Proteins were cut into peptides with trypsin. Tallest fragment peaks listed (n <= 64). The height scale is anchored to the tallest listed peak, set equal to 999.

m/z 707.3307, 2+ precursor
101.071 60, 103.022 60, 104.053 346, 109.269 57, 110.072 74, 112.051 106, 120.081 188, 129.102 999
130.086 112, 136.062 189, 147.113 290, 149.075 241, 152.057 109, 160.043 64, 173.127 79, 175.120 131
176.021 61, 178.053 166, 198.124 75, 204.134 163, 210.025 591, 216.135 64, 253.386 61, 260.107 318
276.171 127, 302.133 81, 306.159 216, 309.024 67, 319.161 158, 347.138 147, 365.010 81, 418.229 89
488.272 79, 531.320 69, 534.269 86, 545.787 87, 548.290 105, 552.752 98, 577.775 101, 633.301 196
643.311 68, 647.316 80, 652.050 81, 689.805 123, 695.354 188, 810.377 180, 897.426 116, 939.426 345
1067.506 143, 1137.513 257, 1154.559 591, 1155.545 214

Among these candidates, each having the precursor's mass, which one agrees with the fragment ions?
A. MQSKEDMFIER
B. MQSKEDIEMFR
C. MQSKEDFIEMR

Best fit: C

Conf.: high, 99%
Fragment ions:
mz,ion
175.12,y_1 +R
306.16,y_2 +M
548.29,y_4 +IE
695.35,y_5 +F
810.38,y_6 +D
939.43,y_7 +E
1067.51,y_8 +K
534.27,y_8^2
1154.56,y_9 +S
577.78,y_9^2
260.11,b_2 +MQ
347.14,b_3 +S
1137.51,y_9-NH3
633.30,y_10-NH3^2
198.12,int SK-H2O
216.14,int SK
101.07,immonium Q
104.05,immonium M
120.08,immonium F